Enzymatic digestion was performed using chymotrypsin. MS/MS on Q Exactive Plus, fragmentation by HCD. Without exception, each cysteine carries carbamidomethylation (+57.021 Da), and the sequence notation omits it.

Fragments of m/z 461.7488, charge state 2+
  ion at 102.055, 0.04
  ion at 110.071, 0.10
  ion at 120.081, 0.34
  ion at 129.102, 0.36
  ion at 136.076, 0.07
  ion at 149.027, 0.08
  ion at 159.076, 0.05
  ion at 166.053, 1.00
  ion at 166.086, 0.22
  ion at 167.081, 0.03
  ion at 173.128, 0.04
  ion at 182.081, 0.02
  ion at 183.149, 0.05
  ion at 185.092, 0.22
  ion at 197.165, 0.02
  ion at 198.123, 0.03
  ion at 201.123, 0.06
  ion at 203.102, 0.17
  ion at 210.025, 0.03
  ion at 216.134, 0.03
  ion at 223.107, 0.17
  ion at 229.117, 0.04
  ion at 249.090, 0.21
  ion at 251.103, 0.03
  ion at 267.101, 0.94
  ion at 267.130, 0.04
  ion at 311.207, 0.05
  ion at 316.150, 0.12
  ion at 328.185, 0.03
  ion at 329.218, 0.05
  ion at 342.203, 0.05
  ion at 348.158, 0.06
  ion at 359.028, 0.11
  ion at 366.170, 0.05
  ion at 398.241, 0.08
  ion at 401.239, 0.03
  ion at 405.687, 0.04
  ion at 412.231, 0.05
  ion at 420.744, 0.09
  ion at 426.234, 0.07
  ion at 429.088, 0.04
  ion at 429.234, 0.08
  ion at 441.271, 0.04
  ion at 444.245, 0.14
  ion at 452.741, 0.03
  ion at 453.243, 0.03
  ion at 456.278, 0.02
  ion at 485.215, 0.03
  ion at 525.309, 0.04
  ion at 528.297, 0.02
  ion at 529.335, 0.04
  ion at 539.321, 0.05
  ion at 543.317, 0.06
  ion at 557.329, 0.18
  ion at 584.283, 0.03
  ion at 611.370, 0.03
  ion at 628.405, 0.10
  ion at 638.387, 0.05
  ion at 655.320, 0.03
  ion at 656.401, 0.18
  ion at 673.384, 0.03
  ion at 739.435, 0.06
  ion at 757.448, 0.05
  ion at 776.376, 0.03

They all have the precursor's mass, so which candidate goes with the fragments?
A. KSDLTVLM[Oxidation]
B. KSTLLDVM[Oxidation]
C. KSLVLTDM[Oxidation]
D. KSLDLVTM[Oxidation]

D. Tally of matched b and y ions: 4 for A, 3 for B, 4 for C and 9 for D.

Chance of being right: 0.99
What each peak is:
* 166.053 = y1
* 267.101 = y2
* 366.170 = y3
* 216.134 = b2
* 329.218 = b3
* 444.245 = b4
* 557.329 = b5
* 656.401 = b6
* 757.448 = b7
* 102.055 = y1-CH4SO
* 203.102 = y2-CH4SO
* 249.090 = y2-H2O
* 348.158 = y3-H2O
* 198.123 = b2-H2O
* 311.207 = b3-H2O
* 426.234 = b4-H2O
* 539.321 = b5-H2O
* 638.387 = b6-H2O
* 739.435 = b7-H2O
* 529.335 = a5
* 628.405 = a6
* 452.741 = p-H2O++
* 173.128 = int(SL-CO)
* 201.123 = int(SL)
* 229.117 = int(LD)
* 316.150 = int(SLD)
* 328.185 = int(DLV)
* 342.203 = int(LDL)
* 429.234 = int(SLDL)
* 441.271 = int(LDLV)